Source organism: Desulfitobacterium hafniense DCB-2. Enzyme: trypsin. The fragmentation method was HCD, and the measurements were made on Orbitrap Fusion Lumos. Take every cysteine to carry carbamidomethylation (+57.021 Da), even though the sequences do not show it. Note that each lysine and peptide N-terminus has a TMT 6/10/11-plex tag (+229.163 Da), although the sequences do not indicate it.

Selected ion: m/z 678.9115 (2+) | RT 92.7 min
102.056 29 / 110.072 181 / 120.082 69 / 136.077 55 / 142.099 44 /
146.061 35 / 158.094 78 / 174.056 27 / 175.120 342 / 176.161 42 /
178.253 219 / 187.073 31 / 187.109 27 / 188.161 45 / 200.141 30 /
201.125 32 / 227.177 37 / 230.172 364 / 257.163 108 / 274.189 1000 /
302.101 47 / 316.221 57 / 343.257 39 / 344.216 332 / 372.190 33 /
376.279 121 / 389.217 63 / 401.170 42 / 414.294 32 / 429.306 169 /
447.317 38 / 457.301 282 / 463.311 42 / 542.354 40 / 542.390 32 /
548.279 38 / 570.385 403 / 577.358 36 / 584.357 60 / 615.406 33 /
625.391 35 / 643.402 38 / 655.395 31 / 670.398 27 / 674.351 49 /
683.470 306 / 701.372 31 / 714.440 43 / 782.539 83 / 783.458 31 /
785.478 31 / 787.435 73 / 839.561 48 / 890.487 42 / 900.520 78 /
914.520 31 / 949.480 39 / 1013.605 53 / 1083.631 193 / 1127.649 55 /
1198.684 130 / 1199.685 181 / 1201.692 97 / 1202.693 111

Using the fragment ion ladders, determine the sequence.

Precursor m/z = 678.9115, charge = 2+, neutral mass = 1355.808 Da.

y series read C-terminus first; origin at water plus a proton (19.018):
y1 175.120: +156.102 = R
y2 274.189: +99.069 = V
y3 389.217: +115.028 = D
y ion 674.351: +285.134 = tentatively E + R, or V + W, order unknown
y ion 787.435: +113.084 = L/I
y ion 900.520: +113.085 = L/I
y ion 1013.605: +113.085 = L/I
The last y ion falls 343.21 short of MH+, which corresponds to N with the terminal +229.16

For the b series, read from the N-terminus and start from a proton (1.007):
b1 344.216: +343.209 = N with the terminal +229.16
b2 457.301: +113.085 = L/I
b3 570.385: +113.084 = L/I
b4 683.470: +113.085 = L/I
b5 782.539: +99.069 = V
b6 839.561: +57.022 = G
b8 1083.631: +244.070 = tentatively D + E, or M(+15.99) + P, order unknown
The last b ion falls 255.17 short of MH+ minus water, which corresponds to tentatively R + V, order unknown

Between the cleavages of b 839.561 and y 389.217, by the precursor mass: 129.05 = E

Assigned peptide NILLVGEDVR, theoretical mass 1355.798 Da. These steps cannot tell L from I.

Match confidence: 99%
Peak assignments:
- immonium E, 102.056
- y1-NH3+, 158.094
- y1+, 175.120
- int. GE, 187.073
- int. IL, 227.177
- intact tag, 230.172
- y2-NH3+, 257.163
- y2+, 274.189
- int. GED, 302.101
- a1+, 316.221
- b1+, 344.216
- y3-NH3+, 372.190
- y3+, 389.217
- int. VGED, 401.170
- a2+, 429.306
- b2+, 457.301
- a3+, 542.390
- b3+, 570.385
- precursor-NH3++, 670.398
- y6+, 674.351
- b4+, 683.470
- b5+, 782.539
- y7+, 787.435
- b6+, 839.561
- y8+, 900.520
- y9+, 1013.605
- b8+, 1083.631